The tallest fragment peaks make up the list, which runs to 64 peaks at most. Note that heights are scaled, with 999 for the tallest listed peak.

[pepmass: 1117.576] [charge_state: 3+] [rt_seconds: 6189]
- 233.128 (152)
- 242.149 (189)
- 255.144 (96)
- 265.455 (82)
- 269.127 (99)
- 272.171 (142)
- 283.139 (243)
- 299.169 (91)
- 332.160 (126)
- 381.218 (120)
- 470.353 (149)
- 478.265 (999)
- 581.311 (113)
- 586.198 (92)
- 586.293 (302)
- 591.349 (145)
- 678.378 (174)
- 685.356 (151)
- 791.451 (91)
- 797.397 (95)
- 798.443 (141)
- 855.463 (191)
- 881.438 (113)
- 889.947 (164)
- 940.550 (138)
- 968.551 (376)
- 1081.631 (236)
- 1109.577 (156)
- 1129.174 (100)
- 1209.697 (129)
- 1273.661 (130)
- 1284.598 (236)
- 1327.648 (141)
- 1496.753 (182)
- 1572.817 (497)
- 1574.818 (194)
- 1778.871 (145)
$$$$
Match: ISRNDVLGLLQFTDPGQGLQEDYLSLPYAK (confidence 0.90)
Elemental formula: C151H236N38O48 | Share of listed intensity explained: 71% | Bonds covered: 14 of 29 | Measured neutral mass: 3349.706 Da | Order taken from the database: I1-D5, F12-D14, P15-Q17, G18-Y23, Y28-K30
Fragment matches:
* 242.15 = internal-LQ
* 283.14 = internal-PGQ
* 299.17 = internal-QGL
* 332.16 = internal-PYA
* 381.22 = y_3
* 478.27 = y_4
* 586.29 = b_5
* 591.35 = y_5
* 678.38 = y_6
* 685.36 = b_6
* 791.45 = y_7
* 798.44 = b_7
* 855.46 = b_8
* 881.44 = y_16-NH3²⁺
* 889.95 = y_16²⁺
* 940.55 = a_9
* 968.55 = b_9
* 1081.63 = b_10
* 1209.70 = b_11
* 1496.75 = y_13
* 1572.82 = b_14
* 1778.87 = y_16

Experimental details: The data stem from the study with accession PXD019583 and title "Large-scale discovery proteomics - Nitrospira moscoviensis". Sample organism: Nitrospira moscoviensis. Sample details: run type: fraction series; strain: M-1; genome: NZ_CP011801.1; material: cells; medium: NOB mineral salts medium with nitrite; setting: membrane bioreactor, steady state; extract: soluble protein fraction, high pH reversed-phase fractionated; fraction: high pH fraction 6. The proteins underwent trypsin digestion. Spectrometer: Q Exactive.